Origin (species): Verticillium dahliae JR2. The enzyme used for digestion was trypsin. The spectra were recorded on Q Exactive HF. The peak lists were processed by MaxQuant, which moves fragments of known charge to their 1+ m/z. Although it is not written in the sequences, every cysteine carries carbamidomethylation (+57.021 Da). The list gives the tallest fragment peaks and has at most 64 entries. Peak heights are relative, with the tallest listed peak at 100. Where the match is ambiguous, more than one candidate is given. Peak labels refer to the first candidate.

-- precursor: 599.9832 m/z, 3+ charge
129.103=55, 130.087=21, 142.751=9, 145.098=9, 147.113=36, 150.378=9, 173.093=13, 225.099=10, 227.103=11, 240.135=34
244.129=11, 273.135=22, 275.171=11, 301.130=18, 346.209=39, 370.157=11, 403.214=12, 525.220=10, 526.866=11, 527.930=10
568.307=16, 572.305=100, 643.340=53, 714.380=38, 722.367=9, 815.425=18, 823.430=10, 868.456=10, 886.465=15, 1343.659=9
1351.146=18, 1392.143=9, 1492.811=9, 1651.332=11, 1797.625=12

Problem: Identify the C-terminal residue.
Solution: K (lysine).

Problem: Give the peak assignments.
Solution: 147.113 (y1), 275.171 (y3), 346.209 (y4), 572.305 (y6), 643.340 (y7), 714.380 (y8), 815.425 (y9), 886.465 (y10), 722.367 (y17^2+), 568.307 (b6), 129.103 (y1-H2O), 130.087 (y1-NH3), 868.456 (y10-H2O), 240.135 (b2-H2O), 823.430 (b9-H2O), 145.098 (internal AT-CO), 173.093 (internal AT), 227.103 (internal EP), 244.129 (internal AAT)

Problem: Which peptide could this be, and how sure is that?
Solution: KEPAAAATTAATAAPEAGAK (prob. 0.99)